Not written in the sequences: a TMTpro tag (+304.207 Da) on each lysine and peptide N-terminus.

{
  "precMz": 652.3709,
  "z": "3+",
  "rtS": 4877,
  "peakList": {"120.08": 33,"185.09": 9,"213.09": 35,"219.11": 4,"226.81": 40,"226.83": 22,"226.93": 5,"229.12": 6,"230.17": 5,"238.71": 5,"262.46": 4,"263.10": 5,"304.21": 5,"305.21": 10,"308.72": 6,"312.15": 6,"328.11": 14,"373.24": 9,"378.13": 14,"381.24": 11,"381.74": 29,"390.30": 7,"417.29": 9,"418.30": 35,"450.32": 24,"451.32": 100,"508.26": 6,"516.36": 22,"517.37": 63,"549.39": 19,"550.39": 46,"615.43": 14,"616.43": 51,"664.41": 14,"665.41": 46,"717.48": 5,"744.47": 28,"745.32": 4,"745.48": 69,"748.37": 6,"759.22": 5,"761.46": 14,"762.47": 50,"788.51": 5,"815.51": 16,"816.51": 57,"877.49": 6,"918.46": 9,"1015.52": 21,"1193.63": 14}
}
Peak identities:
451.32 y1 +K
550.39 y2 +V
665.41 y3 +D
762.47 y4 +P
381.74 y4²⁺
877.49 y5 +D
418.30 b1 +I
517.37 b2 +V
616.43 b3 +V
745.48 b4 +E
816.51 b5 +A
1193.63 b8 +FDD
390.30 a1
717.48 a4
185.09 int DP-CO
213.09 int DP
219.11 int AF
229.12 int VE
263.10 int FD
312.15 int PDV
328.11 int DDP
378.13 int FDD
120.08 immonium F
305.21 intact tag
Peptide call: IVVEAFDDPDVK
Estimated probability: 0.99
Chemical formula: C77[13C]14H145N15[15N]4O27; Precursor mass error: +0.0 ppm; Intensity explained: 69%; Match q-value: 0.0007; Stretches of unproven order: F6-D7

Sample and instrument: Protein cleavage by trypsin. Spectra were acquired on Orbitrap Fusion Lumos.